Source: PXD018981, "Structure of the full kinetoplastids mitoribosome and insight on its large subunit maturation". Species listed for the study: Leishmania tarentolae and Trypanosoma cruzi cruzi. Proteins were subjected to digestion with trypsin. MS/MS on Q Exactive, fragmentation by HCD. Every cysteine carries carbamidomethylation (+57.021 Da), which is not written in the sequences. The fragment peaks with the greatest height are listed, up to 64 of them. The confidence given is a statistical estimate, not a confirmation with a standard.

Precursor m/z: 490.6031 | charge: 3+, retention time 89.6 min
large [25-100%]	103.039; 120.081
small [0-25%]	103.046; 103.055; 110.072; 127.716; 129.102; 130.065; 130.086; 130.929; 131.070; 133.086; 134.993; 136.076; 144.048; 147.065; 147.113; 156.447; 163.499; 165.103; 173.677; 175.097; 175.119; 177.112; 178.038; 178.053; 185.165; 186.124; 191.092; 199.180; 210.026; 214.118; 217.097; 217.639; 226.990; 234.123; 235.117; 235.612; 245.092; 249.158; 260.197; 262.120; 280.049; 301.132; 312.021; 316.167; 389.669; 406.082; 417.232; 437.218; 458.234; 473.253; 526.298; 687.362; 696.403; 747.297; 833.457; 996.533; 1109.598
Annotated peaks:
110.072 → imm H
120.081 → imm F
129.102 → y1-H2O
130.086 → y1-NH3
136.076 → imm Y
147.113 → y1
186.124 → internal-NV-CO
214.118 → internal-NV
234.123 → a2
245.092 → b2-NH3
260.197 → y2
262.120 → b2
301.132 → internal-YH
417.232 → y7++
437.218 → internal-GIHE
526.298 → y4
696.403 → y6
833.457 → y7
996.533 → y8
1109.598 → y9
Possible identities:
1. FNVLYHGIHELK 99%
Chemical formula: C70H104N18O17
Calculated mass: 1468.7827 Da
Matched intensity: 55%
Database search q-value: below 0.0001
Residues the ladder does not order: F1-N2, G7-I8, H9-E10